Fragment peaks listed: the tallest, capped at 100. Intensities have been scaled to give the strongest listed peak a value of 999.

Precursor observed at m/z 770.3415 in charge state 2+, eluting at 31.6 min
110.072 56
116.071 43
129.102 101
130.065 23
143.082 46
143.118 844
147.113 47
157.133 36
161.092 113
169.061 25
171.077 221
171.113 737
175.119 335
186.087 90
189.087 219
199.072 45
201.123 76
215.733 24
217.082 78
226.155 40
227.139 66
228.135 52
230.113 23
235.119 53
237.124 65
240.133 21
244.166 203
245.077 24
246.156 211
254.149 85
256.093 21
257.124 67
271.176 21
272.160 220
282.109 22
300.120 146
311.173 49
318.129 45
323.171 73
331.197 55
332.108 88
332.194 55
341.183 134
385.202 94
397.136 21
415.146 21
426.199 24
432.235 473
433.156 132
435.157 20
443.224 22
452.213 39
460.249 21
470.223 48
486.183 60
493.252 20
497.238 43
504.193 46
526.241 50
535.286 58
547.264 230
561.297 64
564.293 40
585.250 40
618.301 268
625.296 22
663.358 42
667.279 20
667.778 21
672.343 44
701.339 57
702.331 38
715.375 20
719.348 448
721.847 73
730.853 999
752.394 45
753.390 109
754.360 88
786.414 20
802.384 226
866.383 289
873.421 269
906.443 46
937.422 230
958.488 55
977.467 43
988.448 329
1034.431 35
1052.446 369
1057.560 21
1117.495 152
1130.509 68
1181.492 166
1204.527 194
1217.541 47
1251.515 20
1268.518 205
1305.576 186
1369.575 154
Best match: AVTSEDAM(ox)TADWAR [very high, 99%]
Modifications: oxidation on M8
Mass error: +0.9 ppm
Matched intensity: 70%
Backbone bonds with an ion: 12 of 13
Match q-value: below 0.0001
Taxon: Frankia alni
Order taken from the database: A1-V2
Peak assignments:
143.118,a2
161.092,int(TS-28)
171.077,int(TS-18)
171.113,b2
175.119,y1
189.087,int(TS)
199.072,int(SE-18)
201.123,int(VT)
217.082,int(SE)
244.166,a3
245.077,int(ED)
246.156,y2
254.149,b3-18
272.160,b3
300.120,int(TSE-18)
318.129,int(TSE)
332.108,int(SED)
341.183,b4-18
432.235,y3
433.156,int(TSED)
435.157,int(DAM(ox)T)
470.223,b5-18
547.264,y4
585.250,b6-18
618.301,y5
701.339,y6-18
719.348,y6
802.384,y7-64
866.383,y7
873.421,y8-64
937.422,y8
988.448,y9-64
1034.431,y9-18
1052.446,y9
1117.495,y10-64
1181.492,y10
1204.527,y11-64
1268.518,y11
1305.576,y12-64
1369.575,y12

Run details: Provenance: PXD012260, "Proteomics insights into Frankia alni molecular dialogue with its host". In terms of species, the sample is from Frankia alni ACN14a. The sample: strain: ACN14a. The proteins had been digested by trypsin. Mass spectrometer used: Q Exactive.